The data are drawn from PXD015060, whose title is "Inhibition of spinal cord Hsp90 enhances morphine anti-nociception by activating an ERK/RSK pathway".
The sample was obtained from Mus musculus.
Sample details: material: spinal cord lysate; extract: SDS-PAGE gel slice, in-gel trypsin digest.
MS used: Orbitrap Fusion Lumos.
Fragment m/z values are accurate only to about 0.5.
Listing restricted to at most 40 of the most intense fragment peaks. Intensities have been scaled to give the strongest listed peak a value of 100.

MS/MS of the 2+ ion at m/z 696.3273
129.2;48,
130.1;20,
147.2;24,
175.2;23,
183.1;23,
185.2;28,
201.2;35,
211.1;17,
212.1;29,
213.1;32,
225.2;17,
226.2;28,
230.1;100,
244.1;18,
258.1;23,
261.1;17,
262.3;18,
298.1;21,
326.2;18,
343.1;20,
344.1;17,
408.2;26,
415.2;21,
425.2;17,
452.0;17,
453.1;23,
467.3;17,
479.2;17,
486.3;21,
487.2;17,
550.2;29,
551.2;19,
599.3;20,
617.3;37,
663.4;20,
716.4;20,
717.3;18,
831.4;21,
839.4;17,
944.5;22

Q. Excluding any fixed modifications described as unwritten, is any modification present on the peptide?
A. Yes; oxidation on M10.

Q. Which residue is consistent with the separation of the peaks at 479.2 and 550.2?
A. The gap equals 71.0 and corresponds to alanine (A), which has a residue mass of 71.0.

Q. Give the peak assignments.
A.
mz,ion
129.2,y1-H2O
147.2,y1
212.1,b2-H2O
213.1,b2-NH3
230.1,b2
261.1,y2
326.2,b3-NH3
343.1,b3
408.2,y3
479.2,y4
550.2,y5
663.4,y6

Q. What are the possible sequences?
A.
1. DNLEQEIAAM[Oxidation]NK [very high]